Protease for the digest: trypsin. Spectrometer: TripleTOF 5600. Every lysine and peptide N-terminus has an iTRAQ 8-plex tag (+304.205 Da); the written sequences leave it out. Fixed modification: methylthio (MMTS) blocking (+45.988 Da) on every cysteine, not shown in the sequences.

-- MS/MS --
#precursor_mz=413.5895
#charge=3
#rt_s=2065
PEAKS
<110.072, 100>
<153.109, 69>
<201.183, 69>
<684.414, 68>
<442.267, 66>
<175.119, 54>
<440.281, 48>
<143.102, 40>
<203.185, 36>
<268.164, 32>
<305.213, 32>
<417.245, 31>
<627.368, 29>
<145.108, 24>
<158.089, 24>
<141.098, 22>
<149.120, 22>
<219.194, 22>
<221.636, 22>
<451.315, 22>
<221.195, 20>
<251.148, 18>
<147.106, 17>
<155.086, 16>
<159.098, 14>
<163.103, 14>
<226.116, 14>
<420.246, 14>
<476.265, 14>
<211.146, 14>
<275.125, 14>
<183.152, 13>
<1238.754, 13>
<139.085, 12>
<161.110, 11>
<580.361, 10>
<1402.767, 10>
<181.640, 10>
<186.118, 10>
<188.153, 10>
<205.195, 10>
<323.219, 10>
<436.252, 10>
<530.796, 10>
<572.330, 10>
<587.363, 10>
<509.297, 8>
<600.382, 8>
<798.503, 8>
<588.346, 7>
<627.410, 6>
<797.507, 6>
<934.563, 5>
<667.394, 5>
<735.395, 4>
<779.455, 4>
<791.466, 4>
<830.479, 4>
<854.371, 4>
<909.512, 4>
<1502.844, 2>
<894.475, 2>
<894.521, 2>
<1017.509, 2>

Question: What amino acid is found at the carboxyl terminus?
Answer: Arginine, written R.

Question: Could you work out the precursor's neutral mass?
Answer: Computed: 1237.747 Da. Method: (m/z − 1.00728) × 3.

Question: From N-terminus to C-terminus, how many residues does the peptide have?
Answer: Length: 8 residues.

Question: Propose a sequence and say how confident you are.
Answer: HIGPLLER, probability 85%; something else, probability 15%

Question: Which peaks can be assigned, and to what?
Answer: y1 175.119 | y3 417.245 | y6 684.414 | b1 442.267 | b1++ 221.636 | y1-NH3 158.089 | precursor 1238.754 | int IGP 268.164 | H immonium 110.072 | intact tag 305.213

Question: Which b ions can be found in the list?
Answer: b1.

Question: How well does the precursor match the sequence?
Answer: From the calculated m/z, 413.5889, an error of +1.4 ppm follows.